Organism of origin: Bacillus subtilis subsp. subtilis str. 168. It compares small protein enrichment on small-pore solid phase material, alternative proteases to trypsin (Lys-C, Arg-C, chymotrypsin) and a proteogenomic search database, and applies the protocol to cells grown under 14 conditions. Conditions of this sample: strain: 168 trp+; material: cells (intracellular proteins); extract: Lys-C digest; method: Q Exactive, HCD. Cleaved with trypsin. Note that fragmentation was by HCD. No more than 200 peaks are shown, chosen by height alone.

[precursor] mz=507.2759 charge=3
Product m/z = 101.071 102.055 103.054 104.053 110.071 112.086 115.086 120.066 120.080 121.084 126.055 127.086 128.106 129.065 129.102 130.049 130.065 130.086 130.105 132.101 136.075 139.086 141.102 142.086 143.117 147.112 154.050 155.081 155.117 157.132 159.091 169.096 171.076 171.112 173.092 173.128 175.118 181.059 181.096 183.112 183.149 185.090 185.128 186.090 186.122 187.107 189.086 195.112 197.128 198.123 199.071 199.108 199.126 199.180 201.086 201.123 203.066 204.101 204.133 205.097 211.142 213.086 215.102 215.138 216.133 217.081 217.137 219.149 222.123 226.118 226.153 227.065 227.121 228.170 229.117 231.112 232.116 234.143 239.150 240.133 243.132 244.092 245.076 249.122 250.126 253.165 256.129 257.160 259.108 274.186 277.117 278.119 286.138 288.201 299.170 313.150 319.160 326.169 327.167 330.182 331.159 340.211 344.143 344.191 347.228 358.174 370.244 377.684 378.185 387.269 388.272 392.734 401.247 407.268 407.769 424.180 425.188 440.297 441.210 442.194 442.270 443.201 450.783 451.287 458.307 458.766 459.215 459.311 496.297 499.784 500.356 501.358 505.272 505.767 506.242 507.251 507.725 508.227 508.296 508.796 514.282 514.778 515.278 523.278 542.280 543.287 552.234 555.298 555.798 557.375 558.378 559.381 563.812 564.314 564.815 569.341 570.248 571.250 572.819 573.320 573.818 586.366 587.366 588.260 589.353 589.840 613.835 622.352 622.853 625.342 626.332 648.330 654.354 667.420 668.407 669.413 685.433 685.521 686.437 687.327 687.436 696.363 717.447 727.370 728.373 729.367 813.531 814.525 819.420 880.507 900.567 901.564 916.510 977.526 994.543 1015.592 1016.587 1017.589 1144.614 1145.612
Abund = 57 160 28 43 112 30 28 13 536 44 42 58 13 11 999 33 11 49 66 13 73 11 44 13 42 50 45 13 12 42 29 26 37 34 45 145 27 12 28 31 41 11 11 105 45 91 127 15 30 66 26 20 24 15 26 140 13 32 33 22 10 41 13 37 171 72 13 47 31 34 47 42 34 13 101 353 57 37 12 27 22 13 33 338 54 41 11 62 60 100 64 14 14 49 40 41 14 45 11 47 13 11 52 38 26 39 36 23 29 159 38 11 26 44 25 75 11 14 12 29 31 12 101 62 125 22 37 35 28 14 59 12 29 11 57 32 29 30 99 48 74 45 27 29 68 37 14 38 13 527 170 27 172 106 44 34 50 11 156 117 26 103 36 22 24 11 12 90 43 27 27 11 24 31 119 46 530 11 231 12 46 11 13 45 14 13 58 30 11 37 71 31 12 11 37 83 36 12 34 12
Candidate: VEFVEDSKQGIIR
Assignment confidence: 0.65
Alternatives: something else (0.35)
Precursor neutral mass: 1518.806 Da
Fragment matches: {"175.118": "y1", "288.201": "y2", "458.307": "y4", "586.366": "y5", "401.247": "y7(2+)", "916.510": "y8", "458.766": "y8(2+)", "523.278": "y9(2+)", "1144.614": "y10", "572.819": "y10(2+)", "229.117": "b2", "440.297": "y4-18", "569.341": "y5-17", "392.734": "y7-17(2+)", "514.282": "y9-18(2+)", "563.812": "y10-18(2+)", "358.174": "b3-18", "459.215": "b8-17(2+)", "201.123": "a2", "101.071": "Q immonium", "102.055": "E immonium", "112.086": "R-17 immonium", "120.080": "F immonium", "121.084": "F immonium 13C", "459.311": "y4 13C", "514.778": "y9-18(2+) 13C", "515.278": "y9-18(2+) 13C2", "564.314": "y10-18(2+) 13C", "564.815": "y10-18(2+) 13C2", "573.320": "y10(2+) 13C", "573.818": "y10(2+) 13C2", "587.366": "y5 13C", "1145.612": "y10 13C"}